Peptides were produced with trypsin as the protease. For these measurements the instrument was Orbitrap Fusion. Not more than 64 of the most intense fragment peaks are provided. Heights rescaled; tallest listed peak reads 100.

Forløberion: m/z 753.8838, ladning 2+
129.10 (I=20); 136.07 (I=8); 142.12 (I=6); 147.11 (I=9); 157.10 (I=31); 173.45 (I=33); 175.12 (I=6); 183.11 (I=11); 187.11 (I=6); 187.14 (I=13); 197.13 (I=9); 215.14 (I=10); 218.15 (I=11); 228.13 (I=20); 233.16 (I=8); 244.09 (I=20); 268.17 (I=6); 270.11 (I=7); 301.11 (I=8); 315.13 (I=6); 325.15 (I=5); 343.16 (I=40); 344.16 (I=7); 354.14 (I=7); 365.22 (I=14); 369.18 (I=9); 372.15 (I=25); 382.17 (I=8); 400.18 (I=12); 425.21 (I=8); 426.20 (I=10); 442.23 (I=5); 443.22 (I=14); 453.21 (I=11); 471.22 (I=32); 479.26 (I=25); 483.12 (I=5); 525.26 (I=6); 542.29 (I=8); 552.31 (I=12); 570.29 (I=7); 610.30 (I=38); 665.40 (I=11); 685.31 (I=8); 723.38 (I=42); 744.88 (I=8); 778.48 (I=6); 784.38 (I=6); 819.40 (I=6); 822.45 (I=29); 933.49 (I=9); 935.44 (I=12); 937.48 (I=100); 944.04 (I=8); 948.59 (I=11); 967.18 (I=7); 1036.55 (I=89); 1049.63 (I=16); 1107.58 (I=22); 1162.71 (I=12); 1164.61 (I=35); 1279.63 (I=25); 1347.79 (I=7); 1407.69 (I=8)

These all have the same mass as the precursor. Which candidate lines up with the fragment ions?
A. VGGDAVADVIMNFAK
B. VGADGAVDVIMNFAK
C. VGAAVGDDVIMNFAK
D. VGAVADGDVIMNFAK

Option B. How many b and y ions does each candidate match? 15 for A, 21 for B, 15 for C and 15 for D.

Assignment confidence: 99%
Fragment annotation: y1 (147.11), y2 (218.15), y3 (365.22), y4 (479.26), y5 (610.30), y6 (723.38), y7 (822.45), y8 (937.48), y9 (1036.55), y10 (1107.58), y11 (1164.61), y12 (1279.63), y14 (1407.69), b2 (157.10), b3 (228.13), b4 (343.16), b5 (400.18), b6 (471.22), b7 (570.29), b8 (685.31), b9 (784.38), b4-18 (325.15), b5-18 (382.17), b6-18 (453.21), a2 (129.10), a6 (443.22), a7 (542.29), p-18^2 (744.88), internal GAD (244.09), internal GADG (301.11), internal ADGA (315.13)